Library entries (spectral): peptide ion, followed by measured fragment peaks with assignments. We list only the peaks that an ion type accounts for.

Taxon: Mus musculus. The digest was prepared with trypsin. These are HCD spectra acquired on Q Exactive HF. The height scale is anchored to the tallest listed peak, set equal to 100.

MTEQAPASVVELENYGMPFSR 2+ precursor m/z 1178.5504
175.12 24 y1
200.10 22 internal QA
215.09 31 b2-H2O
231.10 21 internal TE
233.10 24 b2
240.10 32 internal EQ-H2O
258.11 27 internal EQ
344.13 28 b3-H2O
490.20 28 b4
506.27 100 y4
561.23 32 b5
694.33 31 y6
857.39 25 y7
971.44 29 y8
1213.56 25 y10
1342.62 31 y11
1441.68 31 y12
1795.87 82 y16
Certainty: 99%

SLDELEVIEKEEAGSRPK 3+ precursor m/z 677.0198
129.10 31 y1-H2O
130.09 8 y1-NH3
147.11 9 y1
173.13 100 a2
201.12 46 b2
215.14 9 internal EL-CO
217.08 7 internal DE-CO
229.12 14 internal LD
243.13 11 internal EL
244.17 7 y2
245.08 13 internal DE
316.15 10 b3
358.16 9 internal LDE
487.20 8 internal DELE
544.32 7 y5
615.36 9 y6
671.87 7 y12++
736.40 9 y13++
744.41 8 y7
792.93 10 y14++
873.44 9 y8
914.97 21 y16++
1001.54 6 y9
1130.58 8 y10
Certainty: 99%